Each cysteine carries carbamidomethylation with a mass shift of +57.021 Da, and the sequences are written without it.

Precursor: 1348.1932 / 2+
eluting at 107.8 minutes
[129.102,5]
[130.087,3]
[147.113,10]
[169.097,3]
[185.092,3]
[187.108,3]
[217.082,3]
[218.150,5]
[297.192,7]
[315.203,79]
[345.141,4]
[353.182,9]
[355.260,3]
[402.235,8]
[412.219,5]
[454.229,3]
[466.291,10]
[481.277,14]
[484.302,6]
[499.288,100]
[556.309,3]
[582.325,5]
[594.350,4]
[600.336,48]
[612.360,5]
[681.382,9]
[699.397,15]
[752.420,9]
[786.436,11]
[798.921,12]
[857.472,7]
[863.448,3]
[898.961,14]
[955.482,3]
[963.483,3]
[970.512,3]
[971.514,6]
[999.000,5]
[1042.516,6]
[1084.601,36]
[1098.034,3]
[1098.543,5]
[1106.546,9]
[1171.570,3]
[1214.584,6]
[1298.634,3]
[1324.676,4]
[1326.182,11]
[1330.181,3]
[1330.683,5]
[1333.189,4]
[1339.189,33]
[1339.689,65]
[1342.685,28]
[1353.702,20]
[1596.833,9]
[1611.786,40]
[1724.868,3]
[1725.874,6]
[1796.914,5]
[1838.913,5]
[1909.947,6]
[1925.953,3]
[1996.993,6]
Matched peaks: y1 = 147.113; y2 = 218.150; y3 = 315.203; y4 = 402.235; y5 = 499.288; y6 = 600.336; y8 = 786.436; y9 = 857.472; y10 = 971.514; y11 = 1084.601; y14 = 1353.702; y16 = 1596.833; y16^2+ = 798.921; y17 = 1725.874; y17^2+ = 863.448; y18 = 1796.914; y18^2+ = 898.961; y19 = 1925.953; y19^2+ = 963.483; y21^2+ = 1042.516; y22^2+ = 1106.546; y24^2+ = 1214.584; b2 = 355.260; b3 = 484.302; b4 = 612.360; b5 = 699.397; b8 = 970.512; b11 = 1342.685; b14 = 1611.786; b15 = 1724.868; b16 = 1838.913; b17 = 1909.947; b17^2+ = 955.482; b18 = 1996.993; b18^2+ = 999.000; y1-H2O = 129.102; y1-NH3 = 130.087; y3-H2O = 297.192; y5-H2O = 481.277; y6-H2O = 582.325; y22-NH3^2+ = 1098.034; b3-H2O = 466.291; b4-H2O = 594.350; b5-H2O = 681.382; b6-H2O = 752.420; b11-H2O = 1324.676; prec-H2O^2+ = 1339.189; prec-NH3^2+ = 1339.689; internal-PA = 169.097; internal-PS = 185.092; internal-SV = 187.108; internal-SE = 217.082; internal-SEQ = 345.141; internal-PSPA = 353.182; y22-NH3^2+ isotope = 1098.543
Sequences that fit:
#1 (myr)-GSEQSAEAESRPGDLNASVTPSPAK, probability 0.80
Measured neutral mass: 2694.372 Da

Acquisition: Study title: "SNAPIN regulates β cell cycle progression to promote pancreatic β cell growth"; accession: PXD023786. Source organism: Mus musculus. Conditions of this sample: strain: Min6; material: pancreatic beta cell line cells; treatment: anti-Flag pull-down; extract: Flag immunoprecipitation eluate. Digest: trypsin. Recorded with HCD fragmentation (instrument: Orbitrap Fusion Lumos).